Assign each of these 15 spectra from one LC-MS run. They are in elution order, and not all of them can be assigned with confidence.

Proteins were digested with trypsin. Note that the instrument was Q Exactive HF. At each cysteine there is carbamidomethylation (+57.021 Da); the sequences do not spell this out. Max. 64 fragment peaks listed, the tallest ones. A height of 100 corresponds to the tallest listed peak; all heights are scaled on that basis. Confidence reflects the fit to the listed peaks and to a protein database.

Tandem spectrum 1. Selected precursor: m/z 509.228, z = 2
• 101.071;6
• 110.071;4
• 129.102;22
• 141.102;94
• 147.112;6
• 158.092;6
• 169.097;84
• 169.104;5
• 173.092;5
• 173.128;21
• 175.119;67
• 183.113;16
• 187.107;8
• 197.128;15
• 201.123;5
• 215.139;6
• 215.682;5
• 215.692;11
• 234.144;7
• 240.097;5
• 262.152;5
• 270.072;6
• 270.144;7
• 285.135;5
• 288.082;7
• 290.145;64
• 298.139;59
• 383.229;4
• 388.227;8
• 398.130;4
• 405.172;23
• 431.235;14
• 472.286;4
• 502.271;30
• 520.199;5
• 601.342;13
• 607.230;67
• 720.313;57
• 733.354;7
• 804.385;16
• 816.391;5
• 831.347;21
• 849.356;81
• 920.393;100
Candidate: PAEISDDDR (0.99)
Molecular formula: C40H64N12O19
Calculated mass: 1016.4411 Da
Order not shown by the fragments: none
Identified fragments: 141.10 = a2, 158.09 = y1-17, 169.10 = b2, 173.13 = internal IS-28, 175.12 = y1, 183.11 = internal IS-18, 201.12 = internal IS, 270.14 = a3, 290.15 = y2, 298.14 = b3, 405.17 = y3, 520.20 = y4, 607.23 = y5, 720.31 = y6, 831.35 = y7-18, 849.36 = y7, 920.39 = y8

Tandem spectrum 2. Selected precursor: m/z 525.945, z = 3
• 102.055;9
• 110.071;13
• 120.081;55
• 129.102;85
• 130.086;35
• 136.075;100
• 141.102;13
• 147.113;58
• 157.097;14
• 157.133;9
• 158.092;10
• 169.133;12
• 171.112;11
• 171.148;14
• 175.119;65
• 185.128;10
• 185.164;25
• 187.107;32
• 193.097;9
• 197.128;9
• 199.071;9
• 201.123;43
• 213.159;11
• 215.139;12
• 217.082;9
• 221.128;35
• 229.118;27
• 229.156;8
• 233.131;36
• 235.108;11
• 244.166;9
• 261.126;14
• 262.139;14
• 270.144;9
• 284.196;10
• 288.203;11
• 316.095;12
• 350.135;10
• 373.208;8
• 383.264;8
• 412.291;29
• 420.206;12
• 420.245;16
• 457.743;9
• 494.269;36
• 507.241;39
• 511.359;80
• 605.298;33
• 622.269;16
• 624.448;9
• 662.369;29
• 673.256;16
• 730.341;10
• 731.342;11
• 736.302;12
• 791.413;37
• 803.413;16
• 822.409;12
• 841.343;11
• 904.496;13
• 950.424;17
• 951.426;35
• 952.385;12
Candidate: KALVVITDNN(+0.98)SGTDK (0.95)
Molecular formula: C66H114N18O26
Calculated mass: 1574.8152 Da
Protein match: Hemicentin-like protein (g11674, M1HHN9)
Order not shown by the fragments: K1-V4, T7-D8, G12-T13
Identified fragments: 129.10 = y1-18, 130.09 = y1-17, 147.11 = y1, 262.14 = y2, 284.20 = internal ALV, 383.26 = internal ALVV, 412.29 = b4, 420.21 = y4, 507.24 = y5, 511.36 = b5, 622.27 = y6, 624.45 = b6, 736.30 = y7, 952.39 = y9

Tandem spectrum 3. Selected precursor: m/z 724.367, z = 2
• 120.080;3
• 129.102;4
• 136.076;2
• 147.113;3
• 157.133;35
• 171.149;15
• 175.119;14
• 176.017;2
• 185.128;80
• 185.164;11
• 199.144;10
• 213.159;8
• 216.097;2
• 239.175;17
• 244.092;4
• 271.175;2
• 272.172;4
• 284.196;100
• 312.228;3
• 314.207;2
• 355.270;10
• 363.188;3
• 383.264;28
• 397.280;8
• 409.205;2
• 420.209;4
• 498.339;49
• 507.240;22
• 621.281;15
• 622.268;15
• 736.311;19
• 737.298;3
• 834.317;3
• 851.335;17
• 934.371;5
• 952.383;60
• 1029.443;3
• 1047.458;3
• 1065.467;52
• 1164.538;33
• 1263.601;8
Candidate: ALVVITDNN(+0.98)SGTDK (0.65) or ALVVITDN(+0.98)NSGTDK (0.35)
Protein match: Hemicentin-like protein (g11674, M1HHN9)
Identified fragments (top candidate): 129.10 = y1-18, 147.11 = y1, 157.13 = a2, 171.15 = internal VV-28, 185.13 = b2, 185.16 = internal LV-28, 199.14 = internal VV, 213.16 = internal LV, 284.20 = b3, 312.23 = internal LVV, 314.21 = internal VIT, 355.27 = a4, 363.19 = y3, 383.26 = b4, 420.21 = y4, 507.24 = y5, 622.27 = y6, 736.31 = y7, 834.32 = y8-17, 851.34 = y8, 934.37 = y9-18, 952.38 = y9, 1047.46 = y10-18, 1065.47 = y10, 1164.54 = y11, 1263.60 = y12

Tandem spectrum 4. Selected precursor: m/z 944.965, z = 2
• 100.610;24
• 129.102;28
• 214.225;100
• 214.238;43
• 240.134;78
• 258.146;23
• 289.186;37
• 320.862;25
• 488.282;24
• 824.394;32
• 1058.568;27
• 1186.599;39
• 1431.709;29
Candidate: ASVAESSAELEQAQAQAAK (0.90)
Molecular formula: C77H129N23O32
Calculated mass: 1887.9174 Da
Order not shown by the fragments: A1-V3, A4-E5, S6-A8, E9-Q14, A15-Q16, A17-K19
Identified fragments: 129.10 = y1-18, 240.13 = b3-18, 258.15 = b3, 289.19 = y3, 488.28 = y5, 1186.60 = y11, 1431.71 = y14

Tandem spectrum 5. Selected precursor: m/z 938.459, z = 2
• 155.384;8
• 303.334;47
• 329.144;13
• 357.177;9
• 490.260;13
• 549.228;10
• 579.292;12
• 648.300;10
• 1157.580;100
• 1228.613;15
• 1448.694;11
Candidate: AAVDAGYAPN(+0.98)DLQVGQTGK (0.65) or AAVDAGYAPNDLQ(+0.98)VGQTGK (0.20)
Identified fragments (top candidate): 357.18 = b4, 490.26 = y5, 579.29 = y11(2+), 648.30 = b7, 1157.58 = y11, 1228.61 = y12, 1448.69 = y14

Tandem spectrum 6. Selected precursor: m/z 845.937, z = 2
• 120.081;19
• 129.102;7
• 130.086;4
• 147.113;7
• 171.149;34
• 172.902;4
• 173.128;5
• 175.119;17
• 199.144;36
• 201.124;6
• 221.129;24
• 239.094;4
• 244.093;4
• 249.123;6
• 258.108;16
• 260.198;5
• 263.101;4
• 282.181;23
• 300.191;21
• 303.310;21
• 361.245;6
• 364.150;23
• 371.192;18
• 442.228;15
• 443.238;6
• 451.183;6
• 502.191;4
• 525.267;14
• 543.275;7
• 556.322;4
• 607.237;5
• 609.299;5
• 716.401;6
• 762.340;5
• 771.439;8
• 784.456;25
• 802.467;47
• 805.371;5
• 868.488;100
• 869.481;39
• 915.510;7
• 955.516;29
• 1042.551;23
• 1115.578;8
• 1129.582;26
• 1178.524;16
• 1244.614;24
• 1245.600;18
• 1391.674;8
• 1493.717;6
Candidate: VVTFN(+0.98)SSSPPTANQLK (0.90)
Molecular formula: C74H119N19O26
Calculated mass: 1689.8574 Da
Protein match: Hemicentin-1 (HMCN1, A0A2B4SKM3)
Order not shown by the fragments: P10-Q14
Identified fragments: 120.08 = Imm-F, 129.10 = y1-18, 130.09 = y1-17, 147.11 = y1, 171.15 = a2, 173.13 = internal VT-28, 199.14 = b2, 201.12 = internal VT, 221.13 = internal TF-28, 249.12 = internal TF, 260.20 = y2, 263.10 = internal FN(+0.98), 282.18 = b3-18, 300.19 = b3, 364.15 = internal TFN(+0.98), 451.18 = internal TFN(+0.98)S, 609.30 = internal PPTANQ, 771.44 = y7, 805.37 = b8-18, 868.49 = y8, 955.52 = y9, 1042.55 = y10, 1129.58 = y11, 1244.61 = y12, 1391.67 = y13

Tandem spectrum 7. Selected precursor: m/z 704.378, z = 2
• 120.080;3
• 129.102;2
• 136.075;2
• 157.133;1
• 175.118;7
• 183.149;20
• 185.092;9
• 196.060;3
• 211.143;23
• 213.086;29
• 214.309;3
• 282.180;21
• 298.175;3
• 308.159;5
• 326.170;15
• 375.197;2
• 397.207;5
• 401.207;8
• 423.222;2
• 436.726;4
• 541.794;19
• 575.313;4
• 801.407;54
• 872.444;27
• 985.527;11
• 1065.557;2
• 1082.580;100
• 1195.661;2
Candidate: DPIPLAPETVAER (0.99)
Molecular formula: C62H102N16O21
Calculated mass: 1406.7405 Da
Order not shown by the fragments: D1-P2, P7-E8, T9-V10, A11-E12
Identified fragments: 175.12 = y1, 183.15 = internal PI-28, 185.09 = a2, 211.14 = internal PI, 213.09 = b2, 282.18 = internal PLA, 298.18 = a3, 308.16 = b3-18, 326.17 = b3, 375.20 = y3, 401.21 = y7(2+), 423.22 = b4, 436.73 = y8(2+), 541.79 = y10(2+), 575.31 = y5, 801.41 = y7, 872.44 = y8, 985.53 = y9, 1065.56 = y10-17, 1082.58 = y10, 1195.66 = y11

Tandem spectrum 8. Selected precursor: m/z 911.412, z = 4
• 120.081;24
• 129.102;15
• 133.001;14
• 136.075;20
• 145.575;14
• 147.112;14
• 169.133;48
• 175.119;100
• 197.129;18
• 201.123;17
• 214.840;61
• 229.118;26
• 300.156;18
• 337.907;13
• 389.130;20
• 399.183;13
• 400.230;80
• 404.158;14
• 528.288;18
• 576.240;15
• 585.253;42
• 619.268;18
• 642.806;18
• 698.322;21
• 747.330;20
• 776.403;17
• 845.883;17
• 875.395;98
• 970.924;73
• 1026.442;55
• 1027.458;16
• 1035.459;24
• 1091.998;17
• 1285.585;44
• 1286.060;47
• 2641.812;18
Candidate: LDAATM(+15.99)QQPVSDADLQ(+0.98)SYYDQHQDQFTQPQR at M+1 (0.50) or LDAATM(+15.99)QQPVSDADLQSYYDQHQDQFTQPQR at M+2 (0.35)
Identified fragments (top candidate): 120.08 = Imm-F, 136.08 = Imm-Y, 169.13 = internal PV-28, 175.12 = y1, 197.13 = internal PV, 201.12 = a2, 229.12 = b2, 300.16 = b3, 389.13 = internal SDAD, 400.23 = y3, 404.16 = internal M(+15.99)QQ, 528.29 = y4, 585.25 = internal PVSDAD, 619.27 = b6, 642.81 = y10(2+), 698.32 = y11-17(2+), 747.33 = b7, 776.40 = y6, 845.88 = y13(2+), 875.40 = b8, 970.92 = y15(2+), 1026.44 = y16-18(2+), 1035.46 = y16(2+), 1092.00 = y17(2+), 1286.06 = y21(2+)

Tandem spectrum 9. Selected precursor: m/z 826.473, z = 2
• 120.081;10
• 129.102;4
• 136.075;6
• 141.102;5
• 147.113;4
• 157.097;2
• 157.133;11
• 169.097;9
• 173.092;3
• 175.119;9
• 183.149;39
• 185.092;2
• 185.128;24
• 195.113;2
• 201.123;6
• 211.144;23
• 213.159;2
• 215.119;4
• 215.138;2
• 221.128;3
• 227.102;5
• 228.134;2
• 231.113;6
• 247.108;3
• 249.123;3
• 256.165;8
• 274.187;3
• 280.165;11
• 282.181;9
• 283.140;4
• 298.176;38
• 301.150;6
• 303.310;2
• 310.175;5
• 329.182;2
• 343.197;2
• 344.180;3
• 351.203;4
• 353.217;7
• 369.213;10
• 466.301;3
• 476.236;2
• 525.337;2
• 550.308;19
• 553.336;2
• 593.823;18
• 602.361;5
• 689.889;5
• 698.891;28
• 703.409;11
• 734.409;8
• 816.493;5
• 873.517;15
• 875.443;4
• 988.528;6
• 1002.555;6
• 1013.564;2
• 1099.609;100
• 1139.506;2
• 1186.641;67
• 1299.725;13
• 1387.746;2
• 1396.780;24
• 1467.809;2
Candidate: not identified

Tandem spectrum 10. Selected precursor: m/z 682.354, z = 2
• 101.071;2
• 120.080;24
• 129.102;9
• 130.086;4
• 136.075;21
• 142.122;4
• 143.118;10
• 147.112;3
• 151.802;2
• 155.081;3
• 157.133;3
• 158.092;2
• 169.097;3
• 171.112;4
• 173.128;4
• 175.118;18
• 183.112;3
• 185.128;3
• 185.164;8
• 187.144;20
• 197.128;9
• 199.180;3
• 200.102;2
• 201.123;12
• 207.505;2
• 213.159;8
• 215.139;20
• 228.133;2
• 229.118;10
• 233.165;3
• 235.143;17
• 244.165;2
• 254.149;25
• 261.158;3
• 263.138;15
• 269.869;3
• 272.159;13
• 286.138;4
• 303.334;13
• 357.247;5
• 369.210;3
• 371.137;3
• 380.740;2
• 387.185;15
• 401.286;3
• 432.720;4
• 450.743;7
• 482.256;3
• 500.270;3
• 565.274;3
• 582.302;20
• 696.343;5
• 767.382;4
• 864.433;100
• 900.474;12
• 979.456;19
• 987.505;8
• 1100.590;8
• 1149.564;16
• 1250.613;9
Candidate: ITGLDPANP(+15.99)FFR (0.70)
Identified fragments: 120.08 = Imm-F, 143.12 = internal GL-28, 158.09 = y1-17, 169.10 = internal PA, 171.11 = internal GL, 175.12 = y1, 187.14 = a2, 197.13 = b2-18, 201.12 = internal LD-28, 215.14 = b2, 229.12 = internal LD, 244.17 = a3, 254.15 = b3-18, 272.16 = b3, 286.14 = internal GLD, 387.19 = internal TGLD, 432.72 = y7(2+), 482.26 = b5-18, 500.27 = b5, 565.27 = y4-17, 582.30 = y4, 696.34 = y5, 767.38 = y6, 864.43 = y7, 979.46 = y8, 1149.56 = y10, 1250.61 = y11

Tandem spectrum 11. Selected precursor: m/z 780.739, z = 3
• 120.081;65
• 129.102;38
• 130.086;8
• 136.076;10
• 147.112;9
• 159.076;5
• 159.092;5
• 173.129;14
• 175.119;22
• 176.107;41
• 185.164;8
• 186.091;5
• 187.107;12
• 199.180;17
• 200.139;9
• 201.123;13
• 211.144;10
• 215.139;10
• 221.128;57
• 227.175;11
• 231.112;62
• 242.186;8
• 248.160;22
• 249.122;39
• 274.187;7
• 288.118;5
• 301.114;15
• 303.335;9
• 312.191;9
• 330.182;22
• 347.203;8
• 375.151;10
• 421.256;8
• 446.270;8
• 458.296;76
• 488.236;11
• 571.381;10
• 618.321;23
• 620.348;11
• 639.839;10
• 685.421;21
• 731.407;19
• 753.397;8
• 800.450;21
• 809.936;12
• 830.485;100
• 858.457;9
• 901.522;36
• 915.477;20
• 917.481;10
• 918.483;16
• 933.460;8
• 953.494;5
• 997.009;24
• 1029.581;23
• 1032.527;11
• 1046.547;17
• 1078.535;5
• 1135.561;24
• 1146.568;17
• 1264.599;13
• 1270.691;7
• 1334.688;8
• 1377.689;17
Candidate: GALFYARADNLNNWLGDVATR at M+3 (0.45) or GALFYARADNLN(+0.98)NWLGDVATR at M+2 (0.10) or GALFYARADNLNN(+0.98)WLGDVATR at M+2 (0.05)
Identified fragments (top candidate): 120.08 = Imm-F, 136.08 = Imm-Y, 159.09 = Imm-W, 175.12 = y1, 347.20 = y3, 446.27 = y4, 618.32 = y6, 731.41 = y7, 917.48 = y8, 918.48 = y8 13C

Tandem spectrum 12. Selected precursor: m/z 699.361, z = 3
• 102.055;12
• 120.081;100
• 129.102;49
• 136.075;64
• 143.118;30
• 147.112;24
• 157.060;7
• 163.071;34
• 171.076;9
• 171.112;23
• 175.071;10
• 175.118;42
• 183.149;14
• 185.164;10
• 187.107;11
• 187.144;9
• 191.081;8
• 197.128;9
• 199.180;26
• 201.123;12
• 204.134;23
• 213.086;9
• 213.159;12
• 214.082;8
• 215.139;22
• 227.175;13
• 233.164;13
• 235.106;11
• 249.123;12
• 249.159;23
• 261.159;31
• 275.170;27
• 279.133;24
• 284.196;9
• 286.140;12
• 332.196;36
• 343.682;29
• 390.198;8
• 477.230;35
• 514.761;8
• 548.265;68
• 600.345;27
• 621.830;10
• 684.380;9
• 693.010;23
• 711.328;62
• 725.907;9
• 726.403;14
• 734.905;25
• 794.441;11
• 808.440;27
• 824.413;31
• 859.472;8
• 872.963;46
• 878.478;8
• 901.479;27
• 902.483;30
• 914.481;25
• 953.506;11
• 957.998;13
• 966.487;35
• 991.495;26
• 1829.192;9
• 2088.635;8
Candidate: LGDDEDLKGLTLLYASDAGK at M+2 (0.99)
Molecular formula: C91H148N22O34
Calculated mass: 2093.0528 Da
Order not shown by the fragments: L1-G2, D4-L12
Identified fragments: 102.06 = Imm-E, 129.10 = y1-18, 136.08 = Imm-Y, 143.12 = a2, 147.11 = y1, 171.11 = b2, 187.11 = y2-17, 204.13 = y2, 275.17 = y3, 286.14 = b3, 390.20 = y4, 477.23 = y5, 548.27 = y6, 693.01 = precursor-17(3+), 711.33 = y7, 824.41 = y8

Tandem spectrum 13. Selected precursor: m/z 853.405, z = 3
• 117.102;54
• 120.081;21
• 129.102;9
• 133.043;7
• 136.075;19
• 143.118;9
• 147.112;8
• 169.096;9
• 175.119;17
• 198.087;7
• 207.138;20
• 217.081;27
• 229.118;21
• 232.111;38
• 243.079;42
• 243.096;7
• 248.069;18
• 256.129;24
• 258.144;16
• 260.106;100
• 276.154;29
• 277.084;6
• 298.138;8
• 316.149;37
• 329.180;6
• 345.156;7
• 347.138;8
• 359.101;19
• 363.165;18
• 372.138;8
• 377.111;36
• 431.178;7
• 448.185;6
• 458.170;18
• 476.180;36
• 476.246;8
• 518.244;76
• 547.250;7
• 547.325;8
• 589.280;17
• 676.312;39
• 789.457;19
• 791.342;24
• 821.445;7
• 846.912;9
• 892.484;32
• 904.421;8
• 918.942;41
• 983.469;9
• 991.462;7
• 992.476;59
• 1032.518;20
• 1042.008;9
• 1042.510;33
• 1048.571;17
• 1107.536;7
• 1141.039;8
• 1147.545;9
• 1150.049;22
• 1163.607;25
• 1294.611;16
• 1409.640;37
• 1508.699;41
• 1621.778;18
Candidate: VCSEVFGSAIVDFDKIDSAP(+15.99)EEK (0.75)
Identified fragments: 120.08 = Imm-F, 129.10 = y1-18, 133.04 = Imm-C(cam), 147.11 = y1, 217.08 = internal SE, 229.12 = internal EV, 232.11 = a2, 243.10 = internal P(+15.99)E, 248.07 = internal CS, 258.14 = y2-18, 260.11 = b2, 276.15 = y2, 298.14 = internal SEV-18, 316.15 = internal SEV, 329.18 = internal GSAI, 347.14 = b3, 359.10 = internal CSE-18, 363.17 = internal FGSA, 372.14 = internal P(+15.99)EE, 377.11 = internal CSE, 448.19 = a4, 458.17 = b4-18, 476.18 = b4, 518.24 = y4, 589.28 = y5, 676.31 = y6, 791.34 = y7, 846.91 = y15(2+), 904.42 = y8, 918.94 = y17(2+), 983.47 = y18-18(2+), 992.48 = y18(2+), 1032.52 = y9, 1042.01 = y19(2+), 1141.04 = y21-18(2+), 1147.55 = y10, 1150.05 = y21(2+), 1294.61 = y11, 1409.64 = y12, 1508.70 = y13, 1621.78 = y14

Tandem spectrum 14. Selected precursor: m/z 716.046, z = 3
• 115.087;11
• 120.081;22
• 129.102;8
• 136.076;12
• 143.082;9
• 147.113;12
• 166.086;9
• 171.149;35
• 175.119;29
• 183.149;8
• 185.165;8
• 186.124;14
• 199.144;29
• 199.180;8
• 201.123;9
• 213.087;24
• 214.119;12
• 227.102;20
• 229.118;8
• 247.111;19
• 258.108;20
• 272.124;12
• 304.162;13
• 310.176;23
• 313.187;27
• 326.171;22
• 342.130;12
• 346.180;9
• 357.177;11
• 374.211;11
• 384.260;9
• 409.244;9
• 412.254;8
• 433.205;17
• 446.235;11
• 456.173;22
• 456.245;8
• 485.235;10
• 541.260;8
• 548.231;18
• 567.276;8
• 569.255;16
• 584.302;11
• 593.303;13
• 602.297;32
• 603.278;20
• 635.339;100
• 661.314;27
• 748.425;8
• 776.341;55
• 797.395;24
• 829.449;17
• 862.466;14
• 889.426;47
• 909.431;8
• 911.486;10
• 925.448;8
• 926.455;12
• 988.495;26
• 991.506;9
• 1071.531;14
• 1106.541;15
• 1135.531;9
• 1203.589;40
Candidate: AADVVM(+15.99)ILLPDENIPEVYK at M+1 (0.99)
Molecular formula: C97H157N21O31S
Calculated mass: 2144.1075 Da
Order not shown by the fragments: P15-E16
Identified fragments: 115.09 = a2, 129.10 = y1-18, 136.08 = Imm-Y, 143.08 = b2, 147.11 = y1, 258.11 = b3, 310.18 = y2, 326.17 = internal LPD, 342.13 = internal PDE, 346.18 = internal VVM(+15.99), 357.18 = b4, 374.21 = internal M(+15.99)IL, 409.24 = y3, 456.17 = internal PDEN, 456.25 = b5, 569.26 = internal PDENI, 602.30 = y10(2+), 603.28 = b6, 635.34 = y5, 748.43 = y6, 829.45 = b8, 862.47 = y7, 991.51 = y8, 1106.54 = y9, 1203.59 = y10

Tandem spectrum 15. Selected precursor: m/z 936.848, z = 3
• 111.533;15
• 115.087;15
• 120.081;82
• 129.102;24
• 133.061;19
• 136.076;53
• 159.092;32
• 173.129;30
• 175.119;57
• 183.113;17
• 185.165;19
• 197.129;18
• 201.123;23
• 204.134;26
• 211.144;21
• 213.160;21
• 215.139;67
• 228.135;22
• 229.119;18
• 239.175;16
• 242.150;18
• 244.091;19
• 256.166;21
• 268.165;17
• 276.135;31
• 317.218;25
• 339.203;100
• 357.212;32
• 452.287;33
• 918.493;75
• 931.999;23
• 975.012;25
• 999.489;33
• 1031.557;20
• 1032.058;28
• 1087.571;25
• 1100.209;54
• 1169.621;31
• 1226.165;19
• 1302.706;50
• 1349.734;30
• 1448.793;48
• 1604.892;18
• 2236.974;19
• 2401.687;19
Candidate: AALTLFQISEQGVVTTTKPIDFEIGK at M+2 (0.85)
Molecular formula: C128H208N30O40
Calculated mass: 2805.5164 Da
Order not shown by the fragments: A1-L3, L5-Q7, S9-Q11, G12-V13, T15-K18, P19-E23, G25-K26
Identified fragments: 115.09 = a2, 120.08 = Imm-F, 129.10 = y1-18, 204.13 = y2, 256.17 = b3, 317.22 = y3, 339.20 = b4-18, 357.21 = b4, 452.29 = b5-18, 918.49 = y8, 975.01 = y18(2+), 1031.56 = y19(2+), 1032.06 = y19(2+) 13C, 1349.73 = y12, 1448.79 = y13, 1604.89 = y15